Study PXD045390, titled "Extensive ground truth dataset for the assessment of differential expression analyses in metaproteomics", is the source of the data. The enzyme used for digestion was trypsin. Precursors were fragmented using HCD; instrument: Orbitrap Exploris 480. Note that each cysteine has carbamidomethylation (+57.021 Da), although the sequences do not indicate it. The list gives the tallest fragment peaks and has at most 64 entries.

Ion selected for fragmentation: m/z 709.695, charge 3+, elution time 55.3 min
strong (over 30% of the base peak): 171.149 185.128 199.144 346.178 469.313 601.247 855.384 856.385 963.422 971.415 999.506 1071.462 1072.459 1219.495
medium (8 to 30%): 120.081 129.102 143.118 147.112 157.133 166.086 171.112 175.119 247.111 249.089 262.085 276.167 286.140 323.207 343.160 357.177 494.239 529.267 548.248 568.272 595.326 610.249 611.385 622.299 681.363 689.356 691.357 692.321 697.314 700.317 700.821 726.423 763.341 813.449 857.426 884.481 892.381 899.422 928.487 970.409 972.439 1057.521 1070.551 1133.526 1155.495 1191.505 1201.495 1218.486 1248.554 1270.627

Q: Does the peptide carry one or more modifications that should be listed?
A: None to report.

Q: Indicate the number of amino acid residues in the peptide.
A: 21 residues in total.

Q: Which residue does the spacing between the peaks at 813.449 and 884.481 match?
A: The spacing of 71.032 matches alanine (A), whose residue mass is 71.037.

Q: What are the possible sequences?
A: LAFDKNPAAEADASDAAPPKK [99%]

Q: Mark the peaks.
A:
147.11 → y1
469.31 → y4
611.39 → y6
813.45 → y8
884.48 → y9
999.51 → y10
1070.55 → y11
1270.63 → y13
185.13 → b2
689.36 → b6
928.49 → b9
1057.52 → b10
529.27 → b10^2+
622.30 → b12^2+
129.10 → y1-H2O
692.32 → b14-H2O^2+
157.13 → a2
323.21 → PPK internal
343.16 → AAEA internal
120.08 → imm(F)
Probable co-eluting peptide: VVM(ox)TDGTEYETR (2+), giving y1 175.12, b2 199.14, y2 276.17, b3 346.18, y4 568.27, y5 697.31, y7 855.38, y8 970.41, y9 1071.46, y10 1218.49